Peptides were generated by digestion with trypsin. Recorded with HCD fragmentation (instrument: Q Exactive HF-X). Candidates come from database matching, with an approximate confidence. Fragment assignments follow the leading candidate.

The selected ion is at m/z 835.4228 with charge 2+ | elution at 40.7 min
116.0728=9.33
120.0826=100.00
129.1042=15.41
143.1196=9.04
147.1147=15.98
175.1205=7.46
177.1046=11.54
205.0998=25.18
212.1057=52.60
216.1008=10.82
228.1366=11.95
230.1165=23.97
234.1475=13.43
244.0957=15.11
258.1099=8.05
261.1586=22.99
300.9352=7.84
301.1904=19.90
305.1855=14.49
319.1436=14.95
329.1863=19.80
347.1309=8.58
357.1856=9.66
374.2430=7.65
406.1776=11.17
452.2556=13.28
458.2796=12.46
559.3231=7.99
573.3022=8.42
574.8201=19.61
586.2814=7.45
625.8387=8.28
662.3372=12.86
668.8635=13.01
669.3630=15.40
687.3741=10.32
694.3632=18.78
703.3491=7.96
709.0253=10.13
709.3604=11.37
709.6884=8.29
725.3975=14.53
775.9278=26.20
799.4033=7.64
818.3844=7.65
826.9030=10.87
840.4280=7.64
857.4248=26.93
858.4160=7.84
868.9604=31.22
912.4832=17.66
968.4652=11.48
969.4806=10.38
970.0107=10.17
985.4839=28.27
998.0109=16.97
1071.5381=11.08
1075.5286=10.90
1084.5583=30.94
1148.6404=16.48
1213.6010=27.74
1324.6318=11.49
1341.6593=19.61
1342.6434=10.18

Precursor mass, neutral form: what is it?
Neutral mass = 2 × (m/z − 1.00728) = 1668.831 Da.

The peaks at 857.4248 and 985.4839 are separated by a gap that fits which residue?
Spacing 128.0591 -> glutamine (Q), residue mass 128.0586.

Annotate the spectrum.
120.08 [immonium F], 129.10 [y1-H2O], 147.11 [y1], 212.11 [b3-H2O], 228.14 [int. VQ], 230.12 [b3], 234.15 [y2], 258.11 [int. QE], 301.19 [a4], 305.19 [y3], 329.19 [b4], 406.18 [int. QYN], 452.26 [y4], 694.36 [y6], 826.90 [prec-NH3²⁺], 857.42 [y7], 968.47 [y8-NH3], 985.48 [y8], 1084.56 [y9], 1213.60 [y10], 1324.63 [y11-NH3], 1341.66 [y11]

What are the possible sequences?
{"GTAVQEVQYNQFASK": "99%"}

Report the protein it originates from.
Lysin (C122C_1917, A0ABM9UYV9, Leuconostoc gasicomitatum), residues 816 to 830.

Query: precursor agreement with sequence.
Expected m/z 835.4127; deviation +12.1 ppm.

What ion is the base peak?
For m/z 120.0826, the assignment is immonium F: the immonium ion of phenylalanine.

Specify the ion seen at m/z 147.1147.
That peak, m/z 147.1147, is y1: the last residue (K), charge 1+.